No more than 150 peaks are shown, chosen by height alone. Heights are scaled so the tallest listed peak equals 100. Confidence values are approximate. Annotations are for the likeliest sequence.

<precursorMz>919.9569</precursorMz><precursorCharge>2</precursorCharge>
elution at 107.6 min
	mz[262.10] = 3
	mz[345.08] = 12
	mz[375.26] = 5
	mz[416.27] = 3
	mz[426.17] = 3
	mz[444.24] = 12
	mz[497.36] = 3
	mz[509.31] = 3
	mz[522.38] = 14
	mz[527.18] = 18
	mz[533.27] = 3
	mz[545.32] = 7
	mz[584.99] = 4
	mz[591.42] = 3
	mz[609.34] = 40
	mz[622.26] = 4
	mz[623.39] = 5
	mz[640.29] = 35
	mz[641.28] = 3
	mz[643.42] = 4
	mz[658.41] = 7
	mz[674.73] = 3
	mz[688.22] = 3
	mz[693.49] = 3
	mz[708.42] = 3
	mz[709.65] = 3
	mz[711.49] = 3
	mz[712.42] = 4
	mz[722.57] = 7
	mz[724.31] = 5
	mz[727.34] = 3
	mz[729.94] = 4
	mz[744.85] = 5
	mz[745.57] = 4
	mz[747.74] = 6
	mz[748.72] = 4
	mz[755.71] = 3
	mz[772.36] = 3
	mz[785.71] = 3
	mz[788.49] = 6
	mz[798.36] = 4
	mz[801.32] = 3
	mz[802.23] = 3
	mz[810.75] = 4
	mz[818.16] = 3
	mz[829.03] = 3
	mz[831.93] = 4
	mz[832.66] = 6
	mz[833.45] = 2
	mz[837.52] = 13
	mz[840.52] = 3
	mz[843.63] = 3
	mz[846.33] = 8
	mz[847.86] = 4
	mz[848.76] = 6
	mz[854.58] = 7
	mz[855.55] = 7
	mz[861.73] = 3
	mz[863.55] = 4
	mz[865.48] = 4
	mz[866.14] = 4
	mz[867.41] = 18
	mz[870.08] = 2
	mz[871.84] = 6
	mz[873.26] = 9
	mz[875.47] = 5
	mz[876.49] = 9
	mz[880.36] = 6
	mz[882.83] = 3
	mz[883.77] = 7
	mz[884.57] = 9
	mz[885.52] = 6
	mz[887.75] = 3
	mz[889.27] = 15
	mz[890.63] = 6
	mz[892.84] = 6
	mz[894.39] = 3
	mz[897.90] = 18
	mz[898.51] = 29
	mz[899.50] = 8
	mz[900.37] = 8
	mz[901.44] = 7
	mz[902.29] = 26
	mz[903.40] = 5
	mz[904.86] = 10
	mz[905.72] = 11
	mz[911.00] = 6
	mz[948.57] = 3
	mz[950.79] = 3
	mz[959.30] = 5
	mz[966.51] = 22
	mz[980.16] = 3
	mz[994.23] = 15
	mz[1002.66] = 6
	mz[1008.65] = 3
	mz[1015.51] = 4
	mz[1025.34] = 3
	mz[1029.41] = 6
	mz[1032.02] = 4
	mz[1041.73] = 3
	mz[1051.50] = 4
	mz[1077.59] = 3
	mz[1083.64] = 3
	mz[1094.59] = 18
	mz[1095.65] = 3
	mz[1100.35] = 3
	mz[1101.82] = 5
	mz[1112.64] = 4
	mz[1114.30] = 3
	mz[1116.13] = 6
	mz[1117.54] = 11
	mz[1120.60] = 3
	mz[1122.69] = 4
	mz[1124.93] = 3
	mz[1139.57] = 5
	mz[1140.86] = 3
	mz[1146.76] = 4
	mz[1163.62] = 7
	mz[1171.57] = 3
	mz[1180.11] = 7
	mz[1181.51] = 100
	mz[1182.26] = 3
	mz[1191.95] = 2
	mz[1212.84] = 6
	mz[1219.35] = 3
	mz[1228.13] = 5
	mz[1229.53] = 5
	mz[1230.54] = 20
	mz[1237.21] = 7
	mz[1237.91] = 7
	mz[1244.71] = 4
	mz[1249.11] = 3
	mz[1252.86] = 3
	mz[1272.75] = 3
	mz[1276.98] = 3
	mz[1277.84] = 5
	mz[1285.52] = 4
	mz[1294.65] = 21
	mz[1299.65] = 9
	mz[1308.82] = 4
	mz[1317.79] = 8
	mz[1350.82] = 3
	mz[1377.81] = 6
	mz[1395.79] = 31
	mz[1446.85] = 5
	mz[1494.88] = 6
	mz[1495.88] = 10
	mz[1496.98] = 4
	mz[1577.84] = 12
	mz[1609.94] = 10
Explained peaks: 262.10 [y2 +DK], 375.26 [y3 +I], 522.38 [y4 +F], 609.34 [y5 +S], 722.57 [y6 +I], 837.52 [y7 +D], 966.51 [y8 +E], 1094.59 [y9 +Q], 1181.51 [y10 +S], 1294.65 [y11 +L], 1395.79 [y12 +T], 1494.88 [y13 +V], 1609.94 [y14 +D], 345.08 [b3 +(cam)-TAD], 444.24 [b4 +V], 545.32 [b5 +T], 658.41 [b6 +L], 1117.54 [b10], 1230.54 [b11 +I], 1577.84 [b14 +SFI], 948.57 [y8-H2O], 1077.59 [y9-NH3], 1163.62 [y10-H2O], 1377.81 [y12-H2O], 426.17 [b4-H2O], 527.18 [b5-H2O], 640.29 [b6-H2O], 727.34 [b7-H2O], 855.55 [b8-H2O], 1299.65 [b12-H2O], 416.27 [a4], 641.28 [b6-H2O M+1], 1095.65 [y9 M+1]
Candidate sequences:
1. (cam)-TADVTLSQEDISFIDK (70%)
2. something unlisted (30%)

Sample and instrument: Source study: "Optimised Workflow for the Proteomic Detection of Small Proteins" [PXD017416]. Biological source: Bacillus subtilis subsp. subtilis str. 168. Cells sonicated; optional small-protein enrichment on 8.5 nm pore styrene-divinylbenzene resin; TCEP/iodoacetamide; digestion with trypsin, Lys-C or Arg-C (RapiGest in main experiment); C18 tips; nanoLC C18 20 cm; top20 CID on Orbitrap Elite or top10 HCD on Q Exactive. Sample conditions: strain: 168 trp+; material: cells; extract: Lys-C digest; method: LTQ Orbitrap Elite, CID. Digestion enzyme: trypsin. Fragmentation technique: CID. Fragments were measured at unit resolution, so match them within 0.5 m/z.